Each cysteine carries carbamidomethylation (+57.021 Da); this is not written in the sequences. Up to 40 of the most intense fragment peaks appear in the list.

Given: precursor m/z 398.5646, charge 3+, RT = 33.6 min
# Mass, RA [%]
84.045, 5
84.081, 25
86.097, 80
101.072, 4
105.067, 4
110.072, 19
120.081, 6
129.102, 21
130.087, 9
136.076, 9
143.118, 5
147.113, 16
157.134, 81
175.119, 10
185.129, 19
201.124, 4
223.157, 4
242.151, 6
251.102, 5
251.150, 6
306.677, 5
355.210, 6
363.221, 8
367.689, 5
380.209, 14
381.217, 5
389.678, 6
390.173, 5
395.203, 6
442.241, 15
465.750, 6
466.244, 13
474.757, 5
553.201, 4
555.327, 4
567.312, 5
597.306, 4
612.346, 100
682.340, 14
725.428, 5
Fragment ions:
imm(Q-NH3) 84.05
imm(K-NH3) 84.08
imm(L/I) 86.10
imm(Q) 101.07
imm(H) 110.07
y1-H2O 129.10
y1-NH3 130.09
y1 147.11
y7 2+ 363.22
b7 2+ 367.69
b9-H2O 2+ 465.75
b9-NH3 2+ 466.24
b9 2+ 474.76
b6 597.31
y7 725.43
Putative peptide: SQRPGAHLTVK (0.99)
Molecular formula: C51H88N18O15
Theoretical neutral mass: 1192.6677 Da
Mass error: +3.6 ppm
Bonds covered: 5 of 10
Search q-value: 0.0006
Specificity: one end was not made by the enzyme

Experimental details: Species: Homo sapiens. For digestion, trypsin was used. Spectra from Q Exactive HF, fragmentation method HCD.